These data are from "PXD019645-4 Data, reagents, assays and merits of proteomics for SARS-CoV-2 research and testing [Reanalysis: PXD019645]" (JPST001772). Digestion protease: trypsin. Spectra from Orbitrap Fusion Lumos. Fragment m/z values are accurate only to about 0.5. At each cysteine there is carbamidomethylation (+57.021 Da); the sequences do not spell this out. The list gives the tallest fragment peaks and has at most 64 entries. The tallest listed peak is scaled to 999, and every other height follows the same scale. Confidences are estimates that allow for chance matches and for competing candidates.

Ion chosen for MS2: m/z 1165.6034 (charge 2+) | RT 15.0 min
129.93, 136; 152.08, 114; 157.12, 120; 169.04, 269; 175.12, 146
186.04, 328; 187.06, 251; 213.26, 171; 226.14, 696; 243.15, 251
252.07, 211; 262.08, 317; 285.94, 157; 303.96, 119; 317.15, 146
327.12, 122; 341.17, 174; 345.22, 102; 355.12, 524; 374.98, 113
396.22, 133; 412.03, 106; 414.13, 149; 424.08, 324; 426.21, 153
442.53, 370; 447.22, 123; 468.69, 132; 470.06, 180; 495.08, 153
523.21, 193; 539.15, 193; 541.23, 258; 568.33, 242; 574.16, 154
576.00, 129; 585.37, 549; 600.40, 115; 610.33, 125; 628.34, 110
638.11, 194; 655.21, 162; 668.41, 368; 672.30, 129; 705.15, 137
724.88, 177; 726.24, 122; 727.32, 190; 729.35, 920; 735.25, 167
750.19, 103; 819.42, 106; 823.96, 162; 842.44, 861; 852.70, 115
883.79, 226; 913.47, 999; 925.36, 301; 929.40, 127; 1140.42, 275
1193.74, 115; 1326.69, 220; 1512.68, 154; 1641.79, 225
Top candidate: GQYDPQESVSVNIALGSPLLSR
Certainty: 99%
Formula: C101H164N28O35
Calculated mass: 2329.1914 Da
Precursor error: +0.4 ppm
Bonds covered: 11 of 21
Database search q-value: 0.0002
Neutral mass: 2329.192 Da
Order not fixed by the main ion series: G1-Q2, Y3-Q6, S8-V9, S10-I13, P18-L20
Matched peaks:
ion	m/z
y(1)-H2O	157.12
b(2)-NH3	169.04
y(1)	175.12
b(2)	186.04
y(2)	262.08
b(4)-NH3	447.22
y(5)-NH3	568.33
y(5)	585.37
y(6)	672.30
y(7)	729.35
y(8)	842.44
y(9)	913.47
y(13)	1326.69
y(15)	1512.68
y(16)	1641.79